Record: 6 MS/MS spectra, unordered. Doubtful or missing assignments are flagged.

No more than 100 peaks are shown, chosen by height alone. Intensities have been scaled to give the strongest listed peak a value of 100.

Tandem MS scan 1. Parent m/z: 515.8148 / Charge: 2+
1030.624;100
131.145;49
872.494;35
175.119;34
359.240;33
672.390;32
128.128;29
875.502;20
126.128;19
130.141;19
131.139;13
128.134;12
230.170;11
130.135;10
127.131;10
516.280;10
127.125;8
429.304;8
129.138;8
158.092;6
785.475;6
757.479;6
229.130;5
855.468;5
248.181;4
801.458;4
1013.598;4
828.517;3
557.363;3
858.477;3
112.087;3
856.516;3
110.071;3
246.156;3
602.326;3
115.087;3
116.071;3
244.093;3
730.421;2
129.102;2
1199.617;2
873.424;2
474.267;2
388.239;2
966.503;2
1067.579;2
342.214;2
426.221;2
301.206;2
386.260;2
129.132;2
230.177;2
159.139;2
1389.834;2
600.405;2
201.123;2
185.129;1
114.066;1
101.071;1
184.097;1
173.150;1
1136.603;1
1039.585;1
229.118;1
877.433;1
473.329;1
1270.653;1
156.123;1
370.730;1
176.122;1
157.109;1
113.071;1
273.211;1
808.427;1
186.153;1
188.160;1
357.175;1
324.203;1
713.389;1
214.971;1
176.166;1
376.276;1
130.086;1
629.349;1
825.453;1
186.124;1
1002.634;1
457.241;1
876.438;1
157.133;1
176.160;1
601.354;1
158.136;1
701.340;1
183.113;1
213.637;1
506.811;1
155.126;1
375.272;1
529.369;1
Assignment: AK[+229.1629]QDLAR
P(correct): 98%
Close rivals: none
Modifications: a TMT 6/10/11-plex tag on K2; Matched intensity: 73%; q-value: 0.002
What each peak is:
175.12: y1
246.16: y2
359.24: y3
474.27: y4
602.33: y5
429.30: b2
557.36: b3
672.39: b4
785.48: b5
856.52: b6
157.11: y1-H2O
158.09: y1-NH3
229.13: y2-NH3
342.21: y3-NH3
457.24: y4-NH3
529.37: a3
757.48: a5
828.52: a6
506.81: p-H2O^2
1030.62: p
357.18: internal QDL
601.35: internal K[+229.1629]QD
101.07: imm(Q)
112.09: imm(R-NH3)
230.17: cleaved tag
126.13: tag reporter
127.13: tag reporter
127.13: tag reporter
128.13: tag reporter
128.13: tag reporter
129.13: tag reporter
129.14: tag reporter
130.14: tag reporter
130.14: tag reporter
131.14: tag reporter
131.15: tag reporter
176.12: y1 M+1

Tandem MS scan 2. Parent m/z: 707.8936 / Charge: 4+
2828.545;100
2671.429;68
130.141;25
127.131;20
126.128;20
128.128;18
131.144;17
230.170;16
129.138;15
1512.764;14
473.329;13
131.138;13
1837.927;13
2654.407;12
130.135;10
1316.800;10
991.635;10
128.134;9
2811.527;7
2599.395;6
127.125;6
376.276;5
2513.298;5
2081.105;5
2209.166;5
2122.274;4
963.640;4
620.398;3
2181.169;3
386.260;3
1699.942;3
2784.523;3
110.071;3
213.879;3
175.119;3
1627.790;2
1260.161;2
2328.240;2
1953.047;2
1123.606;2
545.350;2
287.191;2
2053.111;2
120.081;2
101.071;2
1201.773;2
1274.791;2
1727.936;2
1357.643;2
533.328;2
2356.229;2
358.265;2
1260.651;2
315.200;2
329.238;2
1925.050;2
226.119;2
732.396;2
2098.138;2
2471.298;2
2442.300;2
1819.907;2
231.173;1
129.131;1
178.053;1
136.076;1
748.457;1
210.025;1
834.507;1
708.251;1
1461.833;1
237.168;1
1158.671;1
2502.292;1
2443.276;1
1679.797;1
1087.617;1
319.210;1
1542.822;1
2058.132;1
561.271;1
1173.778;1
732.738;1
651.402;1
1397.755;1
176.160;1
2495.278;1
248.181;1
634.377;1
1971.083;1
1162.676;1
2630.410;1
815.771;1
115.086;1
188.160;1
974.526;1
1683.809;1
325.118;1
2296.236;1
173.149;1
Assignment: unknown

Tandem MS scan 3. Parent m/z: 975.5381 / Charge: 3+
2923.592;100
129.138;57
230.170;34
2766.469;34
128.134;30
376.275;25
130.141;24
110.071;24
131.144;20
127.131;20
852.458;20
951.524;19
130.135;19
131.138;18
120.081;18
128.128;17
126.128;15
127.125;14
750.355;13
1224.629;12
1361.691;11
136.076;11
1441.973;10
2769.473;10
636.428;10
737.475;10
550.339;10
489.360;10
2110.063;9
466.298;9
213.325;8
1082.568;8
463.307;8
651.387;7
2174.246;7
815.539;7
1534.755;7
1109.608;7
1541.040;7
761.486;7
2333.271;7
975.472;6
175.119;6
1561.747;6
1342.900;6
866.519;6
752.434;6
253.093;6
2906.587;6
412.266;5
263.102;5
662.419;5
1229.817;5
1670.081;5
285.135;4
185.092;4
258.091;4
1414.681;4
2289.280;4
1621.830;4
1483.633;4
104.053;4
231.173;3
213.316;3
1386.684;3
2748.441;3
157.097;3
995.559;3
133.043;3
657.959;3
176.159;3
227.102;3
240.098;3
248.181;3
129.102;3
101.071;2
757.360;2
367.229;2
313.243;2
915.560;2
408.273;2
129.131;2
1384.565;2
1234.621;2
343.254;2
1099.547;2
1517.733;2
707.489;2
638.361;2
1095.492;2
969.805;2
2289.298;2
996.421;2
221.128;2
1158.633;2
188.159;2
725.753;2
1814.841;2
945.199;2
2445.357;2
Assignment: [+229.1629]-LK[+229.1629]DGK[+229.1629]LVVEC[+57.0215]VMN[+0.9840]NVTC[+57.0215]TR
P(correct): 90%
Close rivals: none
Modifications: a TMT 6/10/11-plex tag on the N-terminus, a TMT 6/10/11-plex tag on K2, a TMT 6/10/11-plex tag on K5, carbamidomethylation on C10, deamidation on N13 and carbamidomethylation on C17; Matched intensity: 40%; From protein: Fatty acid-binding protein 5 (FABP5, Q01469); Residues: 111-129; Protein's organism: Homo sapiens
What each peak is:
175.12: y1
750.36: y6
996.42: y8
1095.49: y9
1384.57: y11
1483.63: y12
2110.06: y16
343.25: b1
815.54: b3
408.27: b3^2
1229.82: b5
1342.90: b6
1441.97: b7
1541.04: b8
1670.08: b9
915.56: b10^2
2289.30: b14
104.05: imm(M)
133.04: imm(C(cam))
230.17: cleaved tag
126.13: tag reporter
127.13: tag reporter
127.13: tag reporter
128.13: tag reporter
128.13: tag reporter
129.13: tag reporter
129.14: tag reporter
130.14: tag reporter
130.14: tag reporter
131.14: tag reporter
131.14: tag reporter
231.17: cleaved tag M+1

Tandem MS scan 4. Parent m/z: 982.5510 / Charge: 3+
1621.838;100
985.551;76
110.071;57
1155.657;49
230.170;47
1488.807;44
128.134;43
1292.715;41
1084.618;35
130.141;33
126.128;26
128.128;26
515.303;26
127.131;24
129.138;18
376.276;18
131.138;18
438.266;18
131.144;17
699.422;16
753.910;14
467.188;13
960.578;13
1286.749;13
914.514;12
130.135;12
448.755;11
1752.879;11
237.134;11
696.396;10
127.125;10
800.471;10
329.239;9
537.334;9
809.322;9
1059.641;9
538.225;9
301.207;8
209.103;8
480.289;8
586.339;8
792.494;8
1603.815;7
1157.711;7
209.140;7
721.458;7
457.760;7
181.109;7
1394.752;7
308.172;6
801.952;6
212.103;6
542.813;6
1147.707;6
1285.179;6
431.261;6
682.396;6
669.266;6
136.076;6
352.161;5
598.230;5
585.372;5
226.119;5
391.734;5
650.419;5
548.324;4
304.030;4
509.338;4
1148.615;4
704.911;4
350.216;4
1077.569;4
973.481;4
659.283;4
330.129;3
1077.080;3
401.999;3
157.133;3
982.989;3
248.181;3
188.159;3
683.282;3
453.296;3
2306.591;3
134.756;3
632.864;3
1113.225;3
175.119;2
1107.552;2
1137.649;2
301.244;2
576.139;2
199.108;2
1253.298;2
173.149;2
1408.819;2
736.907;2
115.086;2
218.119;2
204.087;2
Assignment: [+229.1629]-AHVLAASVEQATENFLEK[+229.1629]GDK[+229.1629] selected as M+1
P(correct): 99%
Close rivals: none
Modifications: a TMT 6/10/11-plex tag on the N-terminus, a TMT 6/10/11-plex tag on K18 and a TMT 6/10/11-plex tag on K21; Matched intensity: 39%; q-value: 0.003; From protein: Catenin alpha-1 (CTNNA1, P35221); Residues: 58-78; Protein's organism: Homo sapiens
What each peak is:
376.28: y1
548.32: y3
453.30: y4^2
1147.71: y6
1408.82: y8
704.91: y8^2
1077.08: y15^2
301.21: b1
438.27: b2
537.33: b3
650.42: b4
721.46: b5
792.49: b6
1285.18: b20^2
696.40: y8-NH3^2
431.26: b7-H2O^2
960.58: b8-H2O
509.34: a3
110.07: imm(H)
230.17: cleaved tag
126.13: tag reporter
127.13: tag reporter
127.13: tag reporter
128.13: tag reporter
128.13: tag reporter
129.14: tag reporter
130.14: tag reporter
130.14: tag reporter
131.14: tag reporter
131.14: tag reporter

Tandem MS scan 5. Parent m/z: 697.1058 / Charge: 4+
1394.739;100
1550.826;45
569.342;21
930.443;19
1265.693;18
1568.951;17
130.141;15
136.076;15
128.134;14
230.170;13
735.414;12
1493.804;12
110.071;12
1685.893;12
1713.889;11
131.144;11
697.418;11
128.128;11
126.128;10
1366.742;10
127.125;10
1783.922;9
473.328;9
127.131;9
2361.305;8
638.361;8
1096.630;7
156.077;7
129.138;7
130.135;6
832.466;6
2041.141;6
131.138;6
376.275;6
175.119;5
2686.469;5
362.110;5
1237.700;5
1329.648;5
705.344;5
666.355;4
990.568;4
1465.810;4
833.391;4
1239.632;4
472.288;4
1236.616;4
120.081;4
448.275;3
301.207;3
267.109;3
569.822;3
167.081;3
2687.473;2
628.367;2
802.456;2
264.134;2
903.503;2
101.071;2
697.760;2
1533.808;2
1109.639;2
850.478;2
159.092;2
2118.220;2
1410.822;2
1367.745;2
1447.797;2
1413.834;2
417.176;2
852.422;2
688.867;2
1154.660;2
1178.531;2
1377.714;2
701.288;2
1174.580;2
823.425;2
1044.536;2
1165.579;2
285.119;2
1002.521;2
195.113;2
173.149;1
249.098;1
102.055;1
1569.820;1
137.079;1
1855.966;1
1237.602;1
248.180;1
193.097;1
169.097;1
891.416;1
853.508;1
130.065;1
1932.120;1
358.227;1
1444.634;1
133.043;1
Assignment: [+229.1629]-QLRPEHFQEVGYAAPPS[+79.9663]PPLSR
P(correct): 99%
Close rivals: none
Modifications: a TMT 6/10/11-plex tag on the N-terminus and phosphorylation on S17; Matched intensity: 73%; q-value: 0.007; From protein: Extracellular matrix protein 1 (ECM1, Q16610); Residues: 32-53; Protein's organism: Homo sapiens
What each peak is:
175.12: y1
472.29: y4
569.34: y5
833.39: y7
930.44: y8
358.23: b1
853.51: b5
990.57: b6
1265.69: b8
1394.74: b9
1493.80: b10
1550.83: b11
1713.89: b12
1855.97: b14
638.36: y6-H3PO4
735.41: y7-H3PO4
832.47: y8-H3PO4
903.50: y9-H3PO4
1377.71: b9-NH3
688.87: b9-H2O^2
1533.81: b11-NH3
1237.70: a8
1366.74: a9
1465.81: a10
1685.89: a12
169.10: internal AP
195.11: internal PP
249.10: internal EH-H2O
267.11: internal EH
362.11: internal PPS[+79.9663]
101.07: imm(Q)
102.06: imm(E)
110.07: imm(H)
120.08: imm(F)
136.08: imm(Y)
230.17: cleaved tag
126.13: tag reporter
127.13: tag reporter
127.13: tag reporter
128.13: tag reporter
128.13: tag reporter
129.14: tag reporter
130.14: tag reporter
130.14: tag reporter
131.14: tag reporter
131.14: tag reporter
137.08: imm(Y) M+1
1367.75: a9 M+1

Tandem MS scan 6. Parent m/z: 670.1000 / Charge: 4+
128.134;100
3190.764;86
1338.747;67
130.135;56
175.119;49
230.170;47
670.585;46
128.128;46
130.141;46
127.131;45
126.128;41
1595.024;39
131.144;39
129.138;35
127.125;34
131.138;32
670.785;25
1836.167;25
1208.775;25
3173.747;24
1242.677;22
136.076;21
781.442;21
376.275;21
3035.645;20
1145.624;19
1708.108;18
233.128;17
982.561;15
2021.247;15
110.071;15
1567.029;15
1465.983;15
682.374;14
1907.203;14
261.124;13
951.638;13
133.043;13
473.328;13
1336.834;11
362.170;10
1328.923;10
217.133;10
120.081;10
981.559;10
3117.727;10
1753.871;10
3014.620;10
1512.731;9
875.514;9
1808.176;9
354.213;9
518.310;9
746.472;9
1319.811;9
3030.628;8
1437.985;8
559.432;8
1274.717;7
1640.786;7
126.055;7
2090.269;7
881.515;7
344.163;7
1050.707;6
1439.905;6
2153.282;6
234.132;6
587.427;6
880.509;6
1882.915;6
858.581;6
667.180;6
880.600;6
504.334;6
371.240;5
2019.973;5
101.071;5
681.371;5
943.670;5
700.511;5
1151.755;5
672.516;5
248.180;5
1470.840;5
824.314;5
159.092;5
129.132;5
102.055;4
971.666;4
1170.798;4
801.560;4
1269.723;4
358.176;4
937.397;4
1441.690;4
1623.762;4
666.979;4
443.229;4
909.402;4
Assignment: GWGPHC[+57.0215]EIC[+57.0215]PFQGTVAFK[+229.1629]K[+229.1629]
P(correct): 90%
Close rivals: none
Modifications: carbamidomethylation on C6, carbamidomethylation on C9, a TMT 6/10/11-plex tag on K18 and a TMT 6/10/11-plex tag on K19; Matched intensity: 42%; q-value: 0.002; From protein: Fibrillin-1 (FBN1, P35555); Residues: 2370-2388; Protein's organism: Homo sapiens
What each peak is:
376.28: y1
880.60: y3
951.64: y4
1050.71: y5
1151.76: y6
1208.78: y7
1336.83: y8
824.31: b7
937.40: b8
1319.81: y8-NH3
909.40: a8
101.07: imm(Q)
102.06: imm(E)
110.07: imm(H)
120.08: imm(F)
133.04: imm(C(cam))
159.09: imm(W)
230.17: cleaved tag
126.13: tag reporter
127.13: tag reporter
127.13: tag reporter
128.13: tag reporter
128.13: tag reporter
129.13: tag reporter
129.14: tag reporter
130.14: tag reporter
130.14: tag reporter
131.14: tag reporter
131.14: tag reporter

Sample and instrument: Material from Homo sapiens was analysed. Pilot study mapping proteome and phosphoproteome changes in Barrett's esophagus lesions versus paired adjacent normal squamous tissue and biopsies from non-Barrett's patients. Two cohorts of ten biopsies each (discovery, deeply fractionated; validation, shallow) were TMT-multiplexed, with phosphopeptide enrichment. Protease for the digest: trypsin. Measurements were performed with Q Exactive HF-X as the instrument. Note that fragments of known charge are reported as if singly charged.